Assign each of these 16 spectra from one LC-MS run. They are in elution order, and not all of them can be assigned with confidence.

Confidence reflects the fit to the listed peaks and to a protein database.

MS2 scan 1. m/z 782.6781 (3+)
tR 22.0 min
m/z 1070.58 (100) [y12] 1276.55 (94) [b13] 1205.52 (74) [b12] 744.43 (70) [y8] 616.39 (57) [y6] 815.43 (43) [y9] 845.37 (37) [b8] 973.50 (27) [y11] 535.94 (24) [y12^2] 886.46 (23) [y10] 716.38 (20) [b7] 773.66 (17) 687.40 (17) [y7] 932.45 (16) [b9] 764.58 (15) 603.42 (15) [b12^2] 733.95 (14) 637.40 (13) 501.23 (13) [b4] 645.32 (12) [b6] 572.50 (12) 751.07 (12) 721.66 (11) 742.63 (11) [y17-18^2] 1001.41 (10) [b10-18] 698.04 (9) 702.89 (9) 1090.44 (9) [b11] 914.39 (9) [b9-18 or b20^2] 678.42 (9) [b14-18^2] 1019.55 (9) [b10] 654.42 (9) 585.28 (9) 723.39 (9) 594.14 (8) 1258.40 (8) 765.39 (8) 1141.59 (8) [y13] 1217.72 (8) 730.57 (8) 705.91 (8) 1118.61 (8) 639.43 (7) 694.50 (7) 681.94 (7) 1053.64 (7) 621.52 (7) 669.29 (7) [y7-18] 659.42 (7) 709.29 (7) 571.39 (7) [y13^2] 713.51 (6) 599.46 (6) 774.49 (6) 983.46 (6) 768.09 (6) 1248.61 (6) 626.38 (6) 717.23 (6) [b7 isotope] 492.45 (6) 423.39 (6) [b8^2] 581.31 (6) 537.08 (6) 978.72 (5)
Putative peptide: (+57.02)-RGDDGSAESSADAPSAAGAPESAGR
Confidence: very low
Not ruled out: RGDD(+57.02)GSAESSADAPSAAGAPESAGR, very low; RGD(+57.02)DGSAESSADAPSAAGAPESAGR, very low

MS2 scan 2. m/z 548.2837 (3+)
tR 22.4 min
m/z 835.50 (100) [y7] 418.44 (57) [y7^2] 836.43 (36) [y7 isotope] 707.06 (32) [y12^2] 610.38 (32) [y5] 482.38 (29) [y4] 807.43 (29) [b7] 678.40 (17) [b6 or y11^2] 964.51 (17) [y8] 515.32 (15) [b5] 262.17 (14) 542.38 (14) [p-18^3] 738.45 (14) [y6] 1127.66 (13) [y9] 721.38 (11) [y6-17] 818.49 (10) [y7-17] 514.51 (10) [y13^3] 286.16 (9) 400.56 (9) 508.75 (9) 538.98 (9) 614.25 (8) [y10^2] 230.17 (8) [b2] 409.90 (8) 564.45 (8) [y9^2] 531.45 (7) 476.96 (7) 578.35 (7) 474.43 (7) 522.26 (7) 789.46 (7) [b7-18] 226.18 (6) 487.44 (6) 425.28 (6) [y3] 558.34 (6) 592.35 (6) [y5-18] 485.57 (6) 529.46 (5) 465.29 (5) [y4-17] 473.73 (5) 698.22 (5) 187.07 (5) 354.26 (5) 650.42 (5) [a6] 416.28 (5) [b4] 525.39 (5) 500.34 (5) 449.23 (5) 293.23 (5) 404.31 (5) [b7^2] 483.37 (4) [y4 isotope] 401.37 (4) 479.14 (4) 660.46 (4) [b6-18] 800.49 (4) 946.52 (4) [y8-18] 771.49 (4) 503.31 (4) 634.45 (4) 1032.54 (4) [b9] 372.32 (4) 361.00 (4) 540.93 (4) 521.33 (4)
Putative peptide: TKGEVYEPQQGHLR as its M+1 isotope
Confidence: high

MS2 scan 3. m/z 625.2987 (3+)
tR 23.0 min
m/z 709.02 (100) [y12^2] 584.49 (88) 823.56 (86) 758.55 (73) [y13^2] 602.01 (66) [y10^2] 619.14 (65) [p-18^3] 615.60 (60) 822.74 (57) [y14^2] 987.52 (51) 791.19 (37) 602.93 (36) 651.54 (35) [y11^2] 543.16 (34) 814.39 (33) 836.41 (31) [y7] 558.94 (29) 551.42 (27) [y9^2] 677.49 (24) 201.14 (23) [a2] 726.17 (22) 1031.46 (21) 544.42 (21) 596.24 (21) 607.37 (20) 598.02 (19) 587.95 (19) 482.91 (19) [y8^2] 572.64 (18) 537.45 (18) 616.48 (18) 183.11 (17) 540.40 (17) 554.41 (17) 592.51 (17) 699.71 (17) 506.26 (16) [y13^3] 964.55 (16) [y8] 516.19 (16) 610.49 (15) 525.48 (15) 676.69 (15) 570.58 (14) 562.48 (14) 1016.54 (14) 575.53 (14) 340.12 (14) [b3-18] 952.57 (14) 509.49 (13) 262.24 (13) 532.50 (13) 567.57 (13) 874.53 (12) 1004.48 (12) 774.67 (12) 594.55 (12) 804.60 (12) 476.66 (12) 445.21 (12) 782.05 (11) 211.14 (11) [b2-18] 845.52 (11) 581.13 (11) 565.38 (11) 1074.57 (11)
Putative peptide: EVEVDVTHKGDEM(+15.99)NVR as its M+1 isotope
Confidence: high

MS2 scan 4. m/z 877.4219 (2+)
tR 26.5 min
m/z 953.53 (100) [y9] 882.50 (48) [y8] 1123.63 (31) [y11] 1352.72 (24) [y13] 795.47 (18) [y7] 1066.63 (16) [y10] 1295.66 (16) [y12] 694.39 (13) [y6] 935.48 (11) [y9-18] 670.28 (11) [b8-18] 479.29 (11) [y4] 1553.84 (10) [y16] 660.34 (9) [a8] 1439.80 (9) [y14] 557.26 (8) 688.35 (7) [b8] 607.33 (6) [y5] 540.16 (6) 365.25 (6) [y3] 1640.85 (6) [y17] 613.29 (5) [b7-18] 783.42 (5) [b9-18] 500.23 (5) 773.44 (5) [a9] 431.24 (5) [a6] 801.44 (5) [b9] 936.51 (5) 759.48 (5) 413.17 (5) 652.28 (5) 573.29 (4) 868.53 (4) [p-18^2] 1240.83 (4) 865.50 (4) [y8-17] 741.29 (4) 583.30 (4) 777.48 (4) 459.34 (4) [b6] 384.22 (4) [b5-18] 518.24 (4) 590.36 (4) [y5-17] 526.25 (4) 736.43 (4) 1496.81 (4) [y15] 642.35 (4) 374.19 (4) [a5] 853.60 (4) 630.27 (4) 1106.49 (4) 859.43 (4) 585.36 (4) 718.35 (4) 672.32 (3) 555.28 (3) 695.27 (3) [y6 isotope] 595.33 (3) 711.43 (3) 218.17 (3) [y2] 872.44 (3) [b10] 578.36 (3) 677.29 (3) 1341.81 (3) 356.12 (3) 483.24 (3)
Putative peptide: ISGGSGD(+57.02)GIASTSQNFAK
Confidence: fairly high

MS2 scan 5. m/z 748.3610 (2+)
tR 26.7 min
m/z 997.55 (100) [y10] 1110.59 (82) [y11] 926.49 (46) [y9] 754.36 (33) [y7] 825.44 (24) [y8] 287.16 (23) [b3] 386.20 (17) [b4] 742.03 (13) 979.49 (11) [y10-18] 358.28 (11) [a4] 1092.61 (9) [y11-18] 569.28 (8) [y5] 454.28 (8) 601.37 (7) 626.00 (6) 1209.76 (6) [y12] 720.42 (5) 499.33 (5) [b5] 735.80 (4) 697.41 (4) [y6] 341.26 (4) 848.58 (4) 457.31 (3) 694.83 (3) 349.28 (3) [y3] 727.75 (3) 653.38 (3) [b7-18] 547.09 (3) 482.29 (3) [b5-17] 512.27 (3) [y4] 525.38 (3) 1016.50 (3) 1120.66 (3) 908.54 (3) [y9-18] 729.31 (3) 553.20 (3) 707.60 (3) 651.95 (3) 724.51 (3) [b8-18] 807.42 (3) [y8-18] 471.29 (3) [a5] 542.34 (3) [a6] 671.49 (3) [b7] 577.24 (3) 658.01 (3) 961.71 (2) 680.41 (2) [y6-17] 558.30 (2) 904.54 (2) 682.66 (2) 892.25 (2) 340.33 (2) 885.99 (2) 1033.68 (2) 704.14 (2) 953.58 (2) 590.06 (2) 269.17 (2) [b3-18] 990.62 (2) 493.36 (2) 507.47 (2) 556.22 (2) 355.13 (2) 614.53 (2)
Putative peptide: N(+0.98)GNVIATAGQGYSSR
Confidence: medium
Not ruled out: NGN(+0.98)VIATAGQGYSSR, very low

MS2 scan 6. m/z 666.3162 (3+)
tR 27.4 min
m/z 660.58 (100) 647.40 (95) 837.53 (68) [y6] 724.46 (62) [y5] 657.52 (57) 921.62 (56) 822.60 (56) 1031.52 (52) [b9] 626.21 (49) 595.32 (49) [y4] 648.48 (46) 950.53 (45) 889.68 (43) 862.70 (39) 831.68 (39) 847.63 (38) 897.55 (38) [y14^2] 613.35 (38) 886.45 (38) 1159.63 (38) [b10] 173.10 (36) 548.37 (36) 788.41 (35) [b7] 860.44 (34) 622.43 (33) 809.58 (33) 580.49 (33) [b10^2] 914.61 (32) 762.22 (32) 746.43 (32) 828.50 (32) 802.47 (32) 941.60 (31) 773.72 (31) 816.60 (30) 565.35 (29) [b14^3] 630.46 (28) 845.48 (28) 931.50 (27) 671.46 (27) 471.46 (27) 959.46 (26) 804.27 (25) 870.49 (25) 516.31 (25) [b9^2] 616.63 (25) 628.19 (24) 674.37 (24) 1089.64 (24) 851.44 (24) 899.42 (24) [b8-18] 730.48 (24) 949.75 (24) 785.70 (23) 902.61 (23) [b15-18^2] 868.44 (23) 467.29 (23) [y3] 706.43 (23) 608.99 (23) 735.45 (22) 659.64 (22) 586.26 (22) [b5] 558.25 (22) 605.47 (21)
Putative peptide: DSNLRSDENQLEKYER as its M+1 isotope
Confidence: high

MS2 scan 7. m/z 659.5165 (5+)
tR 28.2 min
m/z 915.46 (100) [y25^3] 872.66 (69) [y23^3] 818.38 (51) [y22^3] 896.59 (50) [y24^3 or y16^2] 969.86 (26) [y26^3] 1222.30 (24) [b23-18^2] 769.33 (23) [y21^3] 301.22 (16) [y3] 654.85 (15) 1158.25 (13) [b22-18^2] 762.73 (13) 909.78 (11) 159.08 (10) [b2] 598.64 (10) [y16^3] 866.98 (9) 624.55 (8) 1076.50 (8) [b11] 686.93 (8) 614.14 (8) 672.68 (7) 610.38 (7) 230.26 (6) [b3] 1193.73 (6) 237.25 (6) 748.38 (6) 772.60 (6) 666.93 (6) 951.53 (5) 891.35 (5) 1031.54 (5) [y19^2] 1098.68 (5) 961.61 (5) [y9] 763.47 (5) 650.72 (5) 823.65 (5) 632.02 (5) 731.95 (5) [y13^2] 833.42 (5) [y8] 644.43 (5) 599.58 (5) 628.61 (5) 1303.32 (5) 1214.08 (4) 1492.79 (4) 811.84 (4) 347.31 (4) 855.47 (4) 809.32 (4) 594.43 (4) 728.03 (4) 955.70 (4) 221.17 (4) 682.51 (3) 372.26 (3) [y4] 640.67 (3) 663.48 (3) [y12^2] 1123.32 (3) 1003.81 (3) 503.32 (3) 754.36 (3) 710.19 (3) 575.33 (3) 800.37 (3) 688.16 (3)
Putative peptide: SAAGTYGAYFSRPGN(+0.98)GIC(+57.02)HQVHKENFAAPGK
Confidence: fairly high

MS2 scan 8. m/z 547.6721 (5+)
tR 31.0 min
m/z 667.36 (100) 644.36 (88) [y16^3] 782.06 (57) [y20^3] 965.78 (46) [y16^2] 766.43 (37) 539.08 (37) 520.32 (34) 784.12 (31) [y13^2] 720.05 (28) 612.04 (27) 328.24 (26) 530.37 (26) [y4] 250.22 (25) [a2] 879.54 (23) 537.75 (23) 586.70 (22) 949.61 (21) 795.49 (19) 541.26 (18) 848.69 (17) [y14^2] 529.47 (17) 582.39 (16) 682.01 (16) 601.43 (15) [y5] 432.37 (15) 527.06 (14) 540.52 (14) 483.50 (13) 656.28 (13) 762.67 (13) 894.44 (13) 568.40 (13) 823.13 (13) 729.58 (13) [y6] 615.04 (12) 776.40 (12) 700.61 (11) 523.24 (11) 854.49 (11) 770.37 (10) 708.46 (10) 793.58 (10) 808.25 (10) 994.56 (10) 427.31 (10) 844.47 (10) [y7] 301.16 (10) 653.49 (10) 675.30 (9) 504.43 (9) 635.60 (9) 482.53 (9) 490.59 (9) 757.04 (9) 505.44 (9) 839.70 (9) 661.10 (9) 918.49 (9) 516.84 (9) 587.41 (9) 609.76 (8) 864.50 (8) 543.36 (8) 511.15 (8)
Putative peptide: NYLGENLPHEPEHEMVDKAELLR as its M+1 isotope
Confidence: fairly high
Not ruled out: N(+0.98)YLGENLPHEPEHEMVDKAELLR, very low

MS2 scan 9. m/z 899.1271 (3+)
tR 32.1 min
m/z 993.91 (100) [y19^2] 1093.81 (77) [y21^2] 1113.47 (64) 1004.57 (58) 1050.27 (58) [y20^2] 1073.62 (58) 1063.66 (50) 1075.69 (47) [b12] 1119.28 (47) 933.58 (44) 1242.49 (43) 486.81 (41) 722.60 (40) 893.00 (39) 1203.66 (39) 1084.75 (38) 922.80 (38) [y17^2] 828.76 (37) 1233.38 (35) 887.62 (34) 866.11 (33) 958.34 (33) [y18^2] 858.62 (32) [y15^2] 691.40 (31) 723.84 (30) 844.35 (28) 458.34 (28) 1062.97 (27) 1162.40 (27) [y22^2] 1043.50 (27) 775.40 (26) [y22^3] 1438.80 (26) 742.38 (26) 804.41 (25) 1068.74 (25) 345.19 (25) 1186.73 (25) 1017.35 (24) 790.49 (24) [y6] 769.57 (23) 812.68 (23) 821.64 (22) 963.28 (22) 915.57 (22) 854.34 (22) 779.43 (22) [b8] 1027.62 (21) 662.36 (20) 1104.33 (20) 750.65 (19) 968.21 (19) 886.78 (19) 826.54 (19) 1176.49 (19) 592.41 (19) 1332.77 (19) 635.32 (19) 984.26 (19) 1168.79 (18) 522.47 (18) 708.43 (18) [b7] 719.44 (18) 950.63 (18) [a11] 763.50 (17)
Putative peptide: VGLTHSIAAAGPGDTVLLDDGRIEC(+57.02)R as its M+2 isotope
Confidence: fairly high

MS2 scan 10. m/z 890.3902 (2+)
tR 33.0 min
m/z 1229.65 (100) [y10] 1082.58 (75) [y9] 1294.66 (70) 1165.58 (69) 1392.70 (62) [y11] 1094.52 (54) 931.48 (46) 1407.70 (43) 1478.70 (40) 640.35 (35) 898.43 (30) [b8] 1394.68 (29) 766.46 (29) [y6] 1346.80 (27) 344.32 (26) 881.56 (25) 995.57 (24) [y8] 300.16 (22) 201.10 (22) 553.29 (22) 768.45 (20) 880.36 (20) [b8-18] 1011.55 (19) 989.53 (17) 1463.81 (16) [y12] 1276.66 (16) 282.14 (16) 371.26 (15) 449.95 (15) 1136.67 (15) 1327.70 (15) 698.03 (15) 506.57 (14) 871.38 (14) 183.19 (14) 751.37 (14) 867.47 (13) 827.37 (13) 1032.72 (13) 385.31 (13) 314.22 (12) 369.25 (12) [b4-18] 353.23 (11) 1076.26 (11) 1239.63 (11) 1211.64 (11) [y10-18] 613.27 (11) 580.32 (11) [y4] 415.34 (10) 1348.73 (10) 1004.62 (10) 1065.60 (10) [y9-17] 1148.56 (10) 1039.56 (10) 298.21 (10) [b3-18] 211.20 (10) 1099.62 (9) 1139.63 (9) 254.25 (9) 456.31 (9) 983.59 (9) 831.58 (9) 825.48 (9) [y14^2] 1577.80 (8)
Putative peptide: EGEAYFSNDSVYLER as its M+1 isotope
Confidence: fairly high

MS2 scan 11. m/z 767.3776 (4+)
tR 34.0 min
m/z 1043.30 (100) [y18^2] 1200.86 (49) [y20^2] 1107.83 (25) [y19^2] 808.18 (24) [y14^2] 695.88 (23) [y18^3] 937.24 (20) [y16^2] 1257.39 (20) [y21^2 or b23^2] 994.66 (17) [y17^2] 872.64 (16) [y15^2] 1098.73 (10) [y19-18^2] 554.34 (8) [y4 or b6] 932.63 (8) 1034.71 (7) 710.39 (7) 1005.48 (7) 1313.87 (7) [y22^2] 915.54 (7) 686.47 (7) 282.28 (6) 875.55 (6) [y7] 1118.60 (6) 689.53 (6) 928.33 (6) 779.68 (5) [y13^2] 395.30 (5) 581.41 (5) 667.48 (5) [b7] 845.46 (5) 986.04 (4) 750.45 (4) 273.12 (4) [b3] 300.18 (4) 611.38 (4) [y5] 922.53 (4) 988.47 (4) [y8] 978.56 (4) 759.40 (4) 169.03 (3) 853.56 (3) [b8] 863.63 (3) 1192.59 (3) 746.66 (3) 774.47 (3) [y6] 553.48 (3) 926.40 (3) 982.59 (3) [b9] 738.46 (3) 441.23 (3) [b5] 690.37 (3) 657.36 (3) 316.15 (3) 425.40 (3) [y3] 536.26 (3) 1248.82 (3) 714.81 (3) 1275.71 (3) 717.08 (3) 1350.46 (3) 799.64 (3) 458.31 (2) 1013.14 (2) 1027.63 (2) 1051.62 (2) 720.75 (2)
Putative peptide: SGQPAIIWEPDEEGGENR(+14.02)VITYGELHR
Confidence: low
Not ruled out: SGQPAIIWEPDEEGGE(+14.02)NRVITYGELHR, low

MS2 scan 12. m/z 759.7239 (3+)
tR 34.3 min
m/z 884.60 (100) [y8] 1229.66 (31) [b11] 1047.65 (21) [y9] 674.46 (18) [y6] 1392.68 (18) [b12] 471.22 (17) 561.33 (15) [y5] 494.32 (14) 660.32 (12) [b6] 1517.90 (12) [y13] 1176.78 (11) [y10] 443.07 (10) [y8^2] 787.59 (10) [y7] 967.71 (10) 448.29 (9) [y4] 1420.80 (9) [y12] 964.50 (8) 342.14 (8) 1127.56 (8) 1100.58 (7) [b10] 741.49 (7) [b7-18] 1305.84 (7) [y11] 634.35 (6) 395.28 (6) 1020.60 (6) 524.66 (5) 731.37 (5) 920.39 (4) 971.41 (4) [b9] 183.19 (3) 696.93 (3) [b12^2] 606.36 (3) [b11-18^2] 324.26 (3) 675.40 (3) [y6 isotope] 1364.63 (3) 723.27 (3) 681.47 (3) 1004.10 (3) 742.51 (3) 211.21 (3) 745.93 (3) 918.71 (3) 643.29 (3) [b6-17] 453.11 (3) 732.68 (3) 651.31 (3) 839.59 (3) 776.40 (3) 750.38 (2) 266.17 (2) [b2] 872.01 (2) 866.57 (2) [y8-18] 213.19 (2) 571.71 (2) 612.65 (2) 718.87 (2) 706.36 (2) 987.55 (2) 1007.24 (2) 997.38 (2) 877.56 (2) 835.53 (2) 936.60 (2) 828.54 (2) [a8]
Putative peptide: HQPPAEVPDEEYPLILTTAR as its M+1 isotope
Confidence: high

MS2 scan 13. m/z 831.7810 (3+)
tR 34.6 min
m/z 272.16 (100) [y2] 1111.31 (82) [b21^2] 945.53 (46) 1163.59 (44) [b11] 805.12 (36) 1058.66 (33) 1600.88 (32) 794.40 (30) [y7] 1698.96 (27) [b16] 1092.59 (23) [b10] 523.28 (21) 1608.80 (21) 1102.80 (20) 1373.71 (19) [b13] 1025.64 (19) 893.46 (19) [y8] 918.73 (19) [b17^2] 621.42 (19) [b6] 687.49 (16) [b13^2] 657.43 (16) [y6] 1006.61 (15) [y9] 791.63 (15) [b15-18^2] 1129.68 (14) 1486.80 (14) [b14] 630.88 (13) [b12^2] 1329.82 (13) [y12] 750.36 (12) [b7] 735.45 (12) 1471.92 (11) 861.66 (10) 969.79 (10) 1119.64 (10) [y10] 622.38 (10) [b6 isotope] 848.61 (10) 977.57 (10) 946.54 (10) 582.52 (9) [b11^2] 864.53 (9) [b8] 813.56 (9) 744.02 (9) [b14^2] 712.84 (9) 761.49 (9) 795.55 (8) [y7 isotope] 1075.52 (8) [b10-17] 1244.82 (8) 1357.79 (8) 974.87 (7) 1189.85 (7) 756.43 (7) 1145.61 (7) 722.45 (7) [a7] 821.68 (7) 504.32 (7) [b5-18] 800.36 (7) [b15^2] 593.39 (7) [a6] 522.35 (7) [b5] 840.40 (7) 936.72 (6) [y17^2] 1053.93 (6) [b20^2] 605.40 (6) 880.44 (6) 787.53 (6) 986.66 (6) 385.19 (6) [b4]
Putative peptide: SPVTHVENLDAPLLIVHGVNDPR as its M+1 isotope
Confidence: high

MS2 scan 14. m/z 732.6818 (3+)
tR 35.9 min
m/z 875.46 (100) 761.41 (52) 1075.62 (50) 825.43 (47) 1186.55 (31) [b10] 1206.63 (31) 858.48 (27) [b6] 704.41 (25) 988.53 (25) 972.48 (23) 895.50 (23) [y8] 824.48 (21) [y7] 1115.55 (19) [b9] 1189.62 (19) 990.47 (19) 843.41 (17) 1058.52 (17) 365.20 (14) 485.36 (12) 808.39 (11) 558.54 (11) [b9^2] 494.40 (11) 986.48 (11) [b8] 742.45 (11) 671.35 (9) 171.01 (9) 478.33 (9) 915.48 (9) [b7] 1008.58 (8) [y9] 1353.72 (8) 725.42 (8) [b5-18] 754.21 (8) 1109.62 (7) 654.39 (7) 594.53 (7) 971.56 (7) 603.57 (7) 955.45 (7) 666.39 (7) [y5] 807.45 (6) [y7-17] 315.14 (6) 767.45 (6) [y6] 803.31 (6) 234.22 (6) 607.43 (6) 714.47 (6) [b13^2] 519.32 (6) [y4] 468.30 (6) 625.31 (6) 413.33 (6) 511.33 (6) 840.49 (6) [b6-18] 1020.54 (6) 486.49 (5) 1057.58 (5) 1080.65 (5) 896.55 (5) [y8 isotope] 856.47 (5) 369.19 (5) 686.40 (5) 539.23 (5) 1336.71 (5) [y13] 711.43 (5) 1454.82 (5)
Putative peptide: RYPYYDGAEALAGTFAIC(+57.02)R as its M+2 isotope
Confidence: fairly high

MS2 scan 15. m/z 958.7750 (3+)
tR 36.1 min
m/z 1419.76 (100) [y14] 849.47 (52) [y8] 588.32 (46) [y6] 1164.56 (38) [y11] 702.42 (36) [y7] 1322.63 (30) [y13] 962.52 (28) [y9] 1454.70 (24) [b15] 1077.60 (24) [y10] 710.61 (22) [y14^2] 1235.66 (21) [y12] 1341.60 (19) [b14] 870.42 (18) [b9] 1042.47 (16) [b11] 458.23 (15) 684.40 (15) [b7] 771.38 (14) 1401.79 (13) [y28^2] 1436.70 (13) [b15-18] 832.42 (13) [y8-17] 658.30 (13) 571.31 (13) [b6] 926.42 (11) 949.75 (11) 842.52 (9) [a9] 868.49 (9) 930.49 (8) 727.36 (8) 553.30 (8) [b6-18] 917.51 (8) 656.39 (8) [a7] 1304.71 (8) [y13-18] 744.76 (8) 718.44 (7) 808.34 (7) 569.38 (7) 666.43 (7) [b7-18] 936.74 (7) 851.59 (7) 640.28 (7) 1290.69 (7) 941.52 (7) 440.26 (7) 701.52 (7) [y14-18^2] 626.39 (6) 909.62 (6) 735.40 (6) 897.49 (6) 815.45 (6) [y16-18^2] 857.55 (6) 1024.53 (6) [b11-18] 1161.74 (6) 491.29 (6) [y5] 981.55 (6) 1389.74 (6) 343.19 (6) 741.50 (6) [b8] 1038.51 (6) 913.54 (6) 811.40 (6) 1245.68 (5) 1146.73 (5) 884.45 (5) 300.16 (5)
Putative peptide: ADETGPIGEGDPSDIPSASDLFNPGTSAR as its M+1 isotope
Confidence: high

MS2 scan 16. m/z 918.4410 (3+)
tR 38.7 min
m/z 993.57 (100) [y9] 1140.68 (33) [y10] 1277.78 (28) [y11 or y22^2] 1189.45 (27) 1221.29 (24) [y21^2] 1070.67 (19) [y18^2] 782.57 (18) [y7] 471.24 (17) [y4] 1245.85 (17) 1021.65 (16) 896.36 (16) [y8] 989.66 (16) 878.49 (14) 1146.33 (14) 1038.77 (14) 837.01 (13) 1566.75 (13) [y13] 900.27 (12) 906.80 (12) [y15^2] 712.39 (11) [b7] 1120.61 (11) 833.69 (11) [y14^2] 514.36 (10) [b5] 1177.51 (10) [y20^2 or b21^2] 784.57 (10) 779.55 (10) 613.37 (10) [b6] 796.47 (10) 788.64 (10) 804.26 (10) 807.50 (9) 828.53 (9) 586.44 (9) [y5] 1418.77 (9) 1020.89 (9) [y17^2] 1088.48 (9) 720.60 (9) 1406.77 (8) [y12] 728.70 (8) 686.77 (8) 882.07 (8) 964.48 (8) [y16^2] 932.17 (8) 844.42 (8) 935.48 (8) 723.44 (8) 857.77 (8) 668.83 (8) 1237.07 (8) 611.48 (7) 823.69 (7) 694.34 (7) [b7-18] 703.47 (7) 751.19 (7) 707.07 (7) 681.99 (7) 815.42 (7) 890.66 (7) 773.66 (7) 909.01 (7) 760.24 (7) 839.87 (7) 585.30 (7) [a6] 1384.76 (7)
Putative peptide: TPLSDVVLDM(+15.99)VC(+57.02)EHFPNPVDAQPR as its M+1 isotope
Confidence: high

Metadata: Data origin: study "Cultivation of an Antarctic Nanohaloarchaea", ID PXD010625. The sample: run type: fraction series; organism: Candidatus Nanohaloarchaeum antarcticus with Halorubrum lacusprofundi (enrichment co-culture); material: cells (whole cell protein extract); extract: SDS-PAGE gel slice, in-gel trypsin digest; fraction: gel slice 95-175 kDa. Digest: trypsin. What were the spectra measured on? Orbitrap Fusion Lumos. Fragments were measured at unit resolution, so match them within 0.5 m/z.